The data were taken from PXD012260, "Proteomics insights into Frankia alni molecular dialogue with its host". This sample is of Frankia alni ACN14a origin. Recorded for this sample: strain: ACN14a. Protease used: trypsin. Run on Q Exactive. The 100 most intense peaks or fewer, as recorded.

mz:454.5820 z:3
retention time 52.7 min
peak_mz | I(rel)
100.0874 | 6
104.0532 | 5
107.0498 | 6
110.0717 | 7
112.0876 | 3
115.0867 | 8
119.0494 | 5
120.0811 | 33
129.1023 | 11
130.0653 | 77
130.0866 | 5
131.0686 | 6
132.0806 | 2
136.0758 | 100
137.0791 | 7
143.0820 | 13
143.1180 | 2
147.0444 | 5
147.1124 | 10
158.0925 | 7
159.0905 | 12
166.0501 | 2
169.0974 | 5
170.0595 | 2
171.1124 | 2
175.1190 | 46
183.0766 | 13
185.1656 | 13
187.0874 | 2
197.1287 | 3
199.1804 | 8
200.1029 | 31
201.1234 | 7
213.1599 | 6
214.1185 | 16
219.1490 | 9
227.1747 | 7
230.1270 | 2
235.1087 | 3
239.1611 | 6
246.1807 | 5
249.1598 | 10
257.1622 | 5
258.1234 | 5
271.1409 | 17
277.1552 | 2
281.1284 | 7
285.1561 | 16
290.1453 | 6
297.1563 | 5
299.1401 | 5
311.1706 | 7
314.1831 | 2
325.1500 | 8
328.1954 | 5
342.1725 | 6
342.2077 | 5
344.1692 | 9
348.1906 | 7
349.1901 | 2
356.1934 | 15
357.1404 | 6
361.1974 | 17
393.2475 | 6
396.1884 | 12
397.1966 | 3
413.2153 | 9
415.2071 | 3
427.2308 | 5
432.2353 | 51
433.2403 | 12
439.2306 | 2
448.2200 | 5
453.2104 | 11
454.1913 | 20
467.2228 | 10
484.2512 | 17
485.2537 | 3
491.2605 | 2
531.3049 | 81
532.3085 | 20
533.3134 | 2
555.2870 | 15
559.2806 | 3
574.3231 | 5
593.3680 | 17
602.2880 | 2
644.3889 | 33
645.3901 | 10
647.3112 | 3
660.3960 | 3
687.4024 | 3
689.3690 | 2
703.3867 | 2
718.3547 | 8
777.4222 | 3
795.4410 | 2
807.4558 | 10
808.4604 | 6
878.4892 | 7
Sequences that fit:
1) AQAAAAAYLVAWR (99%)
Modifications: none | Formula: C63H96N18O16 | Calculated mass: 1360.7252 Da | Error: -0.7 ppm | Backbone bonds with an ion: 11 of 12 | Source protein: Penicillin-binding protein transpeptidase domain-containing protein (FRAAL5852, Q0RDI5) | Location: 28-40 | Taxon: Frankia alni | Precursor neutral mass: 1360.724 Da
Fragment annotation: y1 = 175.1190; y2 = 361.1974; y3 = 432.2353; y4 = 531.3049; y5 = 644.3889; y6 = 807.4558; y7 = 878.4892; b2 = 200.1029; b3 = 271.1409; b4 = 342.1725; b5 = 413.2153; b6 = 484.2512; b7 = 555.2870; b8 = 718.3547; y1-NH3 = 158.0925; y2-NH3 = 344.1692; y3-NH3 = 415.2071; y5-NH3²⁺ = 314.1831; b2-NH3 = 183.0766; b4-NH3 = 325.1500; b5-NH3 = 396.1884; b6-NH3 = 467.2228; AA-CO internal = 115.0867; AA internal = 143.0820; VA-CO internal = 143.1180; VA internal = 171.1124; LV-CO internal = 185.1656; LV internal = 213.1599; AAA internal = 214.1185; AW-CO internal = 230.1270; AY internal = 235.1087; YL-CO internal = 249.1598; AW internal = 258.1234; YL internal = 277.1552; AAAA internal = 285.1561; AYL internal = 348.1906; Imm-R-NH3 = 112.0876; Imm-Y = 136.0758; Imm-W = 159.0905; Imm-Y iso1 = 137.0791; y3 iso1 = 433.2403; b6 iso1 = 485.2537; y4 iso1 = 532.3085; y4 iso2 = 533.3134; y5 iso1 = 645.3901; y6 iso1 = 808.4604